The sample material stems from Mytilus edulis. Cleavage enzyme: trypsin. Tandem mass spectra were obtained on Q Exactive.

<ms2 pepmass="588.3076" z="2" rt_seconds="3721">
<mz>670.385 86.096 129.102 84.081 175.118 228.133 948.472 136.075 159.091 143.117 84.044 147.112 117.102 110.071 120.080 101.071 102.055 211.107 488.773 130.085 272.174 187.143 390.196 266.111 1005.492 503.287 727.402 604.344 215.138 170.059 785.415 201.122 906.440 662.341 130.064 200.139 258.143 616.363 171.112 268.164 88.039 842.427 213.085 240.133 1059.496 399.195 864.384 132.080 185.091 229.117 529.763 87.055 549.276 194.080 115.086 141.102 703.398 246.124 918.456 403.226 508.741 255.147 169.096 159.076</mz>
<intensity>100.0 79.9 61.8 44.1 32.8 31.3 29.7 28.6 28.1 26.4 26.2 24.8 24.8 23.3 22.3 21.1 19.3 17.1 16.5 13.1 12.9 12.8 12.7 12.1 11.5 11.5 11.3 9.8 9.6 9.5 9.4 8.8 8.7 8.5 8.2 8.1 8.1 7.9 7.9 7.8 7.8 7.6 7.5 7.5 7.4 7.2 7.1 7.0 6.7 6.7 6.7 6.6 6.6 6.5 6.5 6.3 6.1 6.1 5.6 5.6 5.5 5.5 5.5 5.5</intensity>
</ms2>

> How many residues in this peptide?
Peptide length = 10 residues.

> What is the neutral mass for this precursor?
Mass (neutral) 1174.601 Da, computed as (m/z − 1.00728) × 2.

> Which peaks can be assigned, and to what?
y1+ = 175.118 | y3+ = 403.226 | y6+ = 670.385 | y7+ = 785.415 | y8+ = 948.472 | b2+ = 228.133 | y9-NH3+ = 1059.496 | y9-H2O++ = 529.763 | b2-NH3+ = 211.107 | a2+ = 200.139 | internal PAV = 268.164 | imm Q-NH3 = 84.044 | imm L/I = 86.096 | imm D = 88.039 | imm Q = 101.071 | imm Y = 136.075

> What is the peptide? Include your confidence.
VQYDPAVIDR 99%

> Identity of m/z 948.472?
The signal at m/z 948.472 corresponds to y8+, namely the last 8 residues (YDPAVIDR), charge 1+.

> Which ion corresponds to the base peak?
m/z 670.385 is y6+: the last 6 residues (PAVIDR), charge 1+.